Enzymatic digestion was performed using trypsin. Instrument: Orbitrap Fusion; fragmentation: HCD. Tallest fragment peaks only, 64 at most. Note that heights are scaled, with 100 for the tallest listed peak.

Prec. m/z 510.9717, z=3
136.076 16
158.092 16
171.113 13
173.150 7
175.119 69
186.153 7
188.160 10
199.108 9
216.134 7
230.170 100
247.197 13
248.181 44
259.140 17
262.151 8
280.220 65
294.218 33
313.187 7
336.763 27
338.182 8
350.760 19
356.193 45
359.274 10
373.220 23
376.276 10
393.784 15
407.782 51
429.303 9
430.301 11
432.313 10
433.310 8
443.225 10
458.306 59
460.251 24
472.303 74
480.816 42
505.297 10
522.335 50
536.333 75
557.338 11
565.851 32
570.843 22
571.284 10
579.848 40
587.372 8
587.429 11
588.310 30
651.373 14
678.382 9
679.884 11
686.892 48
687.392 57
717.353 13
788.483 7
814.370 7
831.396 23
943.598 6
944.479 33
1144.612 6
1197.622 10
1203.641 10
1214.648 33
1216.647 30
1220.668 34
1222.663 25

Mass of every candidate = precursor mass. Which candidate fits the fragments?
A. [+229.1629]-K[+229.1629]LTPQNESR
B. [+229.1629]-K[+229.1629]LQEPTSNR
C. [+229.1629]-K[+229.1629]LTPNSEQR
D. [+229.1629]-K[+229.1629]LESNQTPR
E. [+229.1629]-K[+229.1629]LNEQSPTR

[+229.1629]-K[+229.1629]LNEQSPTR, candidate E.

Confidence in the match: very strong, 99%
Peak identities:
y1-NH3 158.092
int PT-CO 171.113
y1 175.119
int PT 199.108
intact tag 230.170
y2-NH3 259.140
b1++ 294.218
b2++ 350.760
y3-NH3 356.193
y3 373.220
b3++ 407.782
y4-NH3 443.225
y4 460.251
b4++ 472.303
parent-NH3+++ 505.297
b5++ 536.333
b6-H2O++ 570.843
y5-NH3 571.284
b6++ 579.848
b1 587.429
y5 588.310
y6 717.353
y7-NH3 814.370
y7 831.396
b4 943.598
y8 944.479